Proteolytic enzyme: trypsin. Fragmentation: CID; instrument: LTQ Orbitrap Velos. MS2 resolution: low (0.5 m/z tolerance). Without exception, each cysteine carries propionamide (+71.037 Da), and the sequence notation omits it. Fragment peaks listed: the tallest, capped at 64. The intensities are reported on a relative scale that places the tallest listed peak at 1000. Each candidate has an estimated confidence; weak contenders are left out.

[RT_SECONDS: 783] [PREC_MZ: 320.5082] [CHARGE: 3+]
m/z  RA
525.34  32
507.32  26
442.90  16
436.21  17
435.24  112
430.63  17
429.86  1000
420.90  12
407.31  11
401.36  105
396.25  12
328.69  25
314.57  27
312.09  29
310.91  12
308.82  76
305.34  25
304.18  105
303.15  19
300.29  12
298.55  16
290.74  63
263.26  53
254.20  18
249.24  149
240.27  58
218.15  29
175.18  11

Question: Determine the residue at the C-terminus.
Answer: R (arginine).

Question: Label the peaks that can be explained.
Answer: 304.18 y2 +ER, 435.24 y3 +M, 218.15 y3^2, 401.36 y6^2 +RPL, 429.86 y7^2 +G, 525.34 b5, 263.26 b5^2, 328.69 b6^2 +M, 507.32 b5-18, 436.21 y3 isotope

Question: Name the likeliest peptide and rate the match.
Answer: TGRPLMER
P(correct): 99%

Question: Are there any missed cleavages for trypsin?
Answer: None.